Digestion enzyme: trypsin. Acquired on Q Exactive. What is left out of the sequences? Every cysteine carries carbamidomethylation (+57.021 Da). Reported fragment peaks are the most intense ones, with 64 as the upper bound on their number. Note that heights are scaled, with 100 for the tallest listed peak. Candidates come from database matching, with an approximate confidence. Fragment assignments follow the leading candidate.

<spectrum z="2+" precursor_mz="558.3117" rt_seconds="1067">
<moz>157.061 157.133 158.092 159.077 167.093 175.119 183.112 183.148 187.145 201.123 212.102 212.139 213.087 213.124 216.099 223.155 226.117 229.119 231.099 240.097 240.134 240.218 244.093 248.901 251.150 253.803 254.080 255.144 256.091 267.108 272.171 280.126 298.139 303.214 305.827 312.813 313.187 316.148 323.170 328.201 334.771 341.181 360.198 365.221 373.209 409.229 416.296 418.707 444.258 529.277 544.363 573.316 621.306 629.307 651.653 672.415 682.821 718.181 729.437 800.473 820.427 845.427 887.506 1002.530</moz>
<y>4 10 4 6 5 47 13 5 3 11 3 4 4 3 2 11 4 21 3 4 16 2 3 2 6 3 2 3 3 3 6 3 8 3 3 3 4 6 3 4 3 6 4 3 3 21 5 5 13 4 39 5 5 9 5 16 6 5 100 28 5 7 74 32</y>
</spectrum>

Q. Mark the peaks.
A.
158.092 → y1-NH3
159.077 → internal SA
175.119 → y1
201.123 → a2
216.099 → internal SAG
229.119 → b2
298.139 → b3-H2O
303.214 → y2
316.148 → b3
328.201 → y6-NH3++
365.221 → y7++
416.296 → y3
444.258 → y9++
672.415 → y6
729.437 → y7
800.473 → y8
887.506 → y9
1002.530 → y10

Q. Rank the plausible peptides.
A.
  LDSAGQGALKR, 0.99

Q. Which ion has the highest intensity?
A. The m/z 729.437 peak is y7, meaning the last 7 residues (GQGALKR), charge 1+.